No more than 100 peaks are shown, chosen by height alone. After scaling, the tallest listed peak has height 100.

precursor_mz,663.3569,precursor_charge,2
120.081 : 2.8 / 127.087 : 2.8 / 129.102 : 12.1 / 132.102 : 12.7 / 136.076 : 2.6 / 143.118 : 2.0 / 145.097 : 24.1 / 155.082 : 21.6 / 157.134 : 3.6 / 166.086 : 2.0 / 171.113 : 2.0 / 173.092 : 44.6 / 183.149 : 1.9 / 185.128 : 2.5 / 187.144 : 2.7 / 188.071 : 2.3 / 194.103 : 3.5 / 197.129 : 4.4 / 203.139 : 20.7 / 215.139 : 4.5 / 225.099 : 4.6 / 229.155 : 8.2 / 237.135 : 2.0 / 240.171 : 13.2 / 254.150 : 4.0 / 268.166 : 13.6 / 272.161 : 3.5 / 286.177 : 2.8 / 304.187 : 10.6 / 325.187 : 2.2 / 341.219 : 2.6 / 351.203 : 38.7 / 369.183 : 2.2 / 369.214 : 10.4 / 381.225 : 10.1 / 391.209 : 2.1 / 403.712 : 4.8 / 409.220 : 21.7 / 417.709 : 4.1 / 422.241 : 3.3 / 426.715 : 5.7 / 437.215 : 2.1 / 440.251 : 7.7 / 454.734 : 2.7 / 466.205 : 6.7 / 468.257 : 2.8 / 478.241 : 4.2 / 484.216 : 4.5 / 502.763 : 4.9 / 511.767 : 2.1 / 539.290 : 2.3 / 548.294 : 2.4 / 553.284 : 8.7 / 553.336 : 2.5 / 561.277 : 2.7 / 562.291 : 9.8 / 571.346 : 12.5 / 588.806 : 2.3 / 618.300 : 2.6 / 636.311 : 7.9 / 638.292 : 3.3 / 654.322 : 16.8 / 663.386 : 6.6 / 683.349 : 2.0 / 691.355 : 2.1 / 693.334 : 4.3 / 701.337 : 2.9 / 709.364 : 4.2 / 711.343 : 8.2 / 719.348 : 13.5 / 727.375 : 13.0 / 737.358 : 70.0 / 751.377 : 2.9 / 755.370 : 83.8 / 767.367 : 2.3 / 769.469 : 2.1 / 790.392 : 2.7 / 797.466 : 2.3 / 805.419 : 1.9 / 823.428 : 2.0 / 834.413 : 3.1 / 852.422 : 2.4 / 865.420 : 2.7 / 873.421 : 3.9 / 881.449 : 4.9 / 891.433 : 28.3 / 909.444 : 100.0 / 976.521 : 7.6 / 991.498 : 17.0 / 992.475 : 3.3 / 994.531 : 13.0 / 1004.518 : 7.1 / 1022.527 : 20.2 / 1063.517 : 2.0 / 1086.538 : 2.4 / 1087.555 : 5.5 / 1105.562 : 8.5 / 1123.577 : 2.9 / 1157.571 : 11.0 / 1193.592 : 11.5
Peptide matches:
1. TGIHSTGTPGITAL (98%)
Error: +0.4 ppm
Share of listed intensity explained: 72%
Organism: Caenorhabditis elegans
Precursor neutral mass: 1324.699 Da
Fragment ions: 127.087 int(PG-CO); 132.102 y1; 143.118 int(GI-CO); 145.097 int(TA-CO); 155.082 int(PG); 171.113 int(GI); 173.092 int(TA); 185.128 y2-H2O; 187.144 int(IT-CO); 197.129 int(IT-H2O); 203.139 y2; 215.139 int(IT); 225.099 int(HS); 254.150 b3-H2O; 268.166 int(PGI); 272.161 b3; 286.177 y3-H2O; 304.187 y3; 369.183 b8-H2O++; 369.214 int(TPGI); 381.225 a4; 391.209 b4-H2O; 409.220 b4; 417.709 b9-H2O++; 426.715 b9++; 440.251 int(PGITA); 478.241 b5-H2O; 502.763 b11-H2O++; 511.767 b11++; 553.284 b12-H2O++; 553.336 y6-H2O; 562.291 b12++; 571.346 y6; 588.806 b13-H2O++; 636.311 b7-H2O; 654.322 b7; 727.375 a8; 737.358 b8-H2O; 755.370 b8; 834.413 b9-H2O; 852.422 b9; 881.449 a10; 891.433 b10-H2O; 909.444 b10; 994.531 a11; 1004.518 b11-H2O; 1022.527 b11; 1105.562 b12-H2O; 1123.577 b12

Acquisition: Derived from Caenorhabditis elegans. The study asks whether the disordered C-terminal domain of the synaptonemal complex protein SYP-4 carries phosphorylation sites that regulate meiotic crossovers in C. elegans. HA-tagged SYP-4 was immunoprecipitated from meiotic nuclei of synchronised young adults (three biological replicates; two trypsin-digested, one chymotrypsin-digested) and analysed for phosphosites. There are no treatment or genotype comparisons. Experimental condition: strain: syp-4::ha(ie29); gfp::cosa-1(meIs8); genotype: HA-tagged SYP-4, GFP-tagged COSA-1; material: meiotic nuclei from germline; time: young adult (48 hours after L1); medium: peptone-enriched nematode growth medium with E. coli OP50; treatment: bait: anti-HA antibody (SYP-4::HA); extract: anti-HA immunoprecipitation, in-gel digestion. Protease used: chymotrypsin.